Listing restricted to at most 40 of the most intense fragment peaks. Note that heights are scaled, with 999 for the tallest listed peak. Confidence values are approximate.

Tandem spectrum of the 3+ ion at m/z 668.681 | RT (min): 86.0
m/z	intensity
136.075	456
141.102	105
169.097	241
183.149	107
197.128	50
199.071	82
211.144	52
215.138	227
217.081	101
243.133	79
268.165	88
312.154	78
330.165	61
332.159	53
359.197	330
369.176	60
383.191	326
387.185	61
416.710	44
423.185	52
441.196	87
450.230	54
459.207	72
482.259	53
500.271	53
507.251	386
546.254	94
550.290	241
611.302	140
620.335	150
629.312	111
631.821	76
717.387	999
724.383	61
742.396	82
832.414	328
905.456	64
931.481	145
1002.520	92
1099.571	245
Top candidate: EISEIGIYPAVDPLGSTSR
Est. probability: 0.99
Formula: C88H142N22O31
Matched intensity: 94%
Backbone bonds with an ion: 13 of 18
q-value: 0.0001
Protein's organism: Marchantia polymorpha
Assigned peaks: 136.075 = imm Y, 141.102 = int(PA-CO), 169.097 = int(PA), 183.149 = int(PL-CO), 199.071 = int(SE-H2O), 211.144 = int(PL), 215.138 = a2+, 217.081 = int(SE), 243.133 = b2+, 268.165 = int(PAV), 312.154 = b3-H2O+, 330.165 = b3+, 332.159 = int(YPA), 359.197 = y7++, 383.191 = int(PAVD), 387.185 = int(SEIG), 416.710 = y8++, 441.196 = b4-H2O+, 450.230 = y4+, 459.207 = b4+, 507.251 = y5+, 550.290 = y11++, 611.302 = b6-H2O+, 620.335 = y6+, 629.312 = b6+, 631.821 = y12++, 717.387 = y7+, 724.383 = b7-H2O+, 742.396 = b7+, 832.414 = y8+, 905.456 = b8+, 931.481 = y9+, 1002.520 = b9+, 1099.571 = y11+

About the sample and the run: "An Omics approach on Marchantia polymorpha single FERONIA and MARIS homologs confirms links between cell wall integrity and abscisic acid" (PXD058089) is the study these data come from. The material is from Marchantia polymorpha. Sample conditions: run type: fraction series; material: thallus with rhizoids; pooled conditions: Tak-1, Tak-2, Mpfer-1, Mpmri-1; extract: strong cation exchange fractionation; fraction: SCX fraction 5. The proteins were cleaved with trypsin. Acquired on Q Exactive Plus with HCD.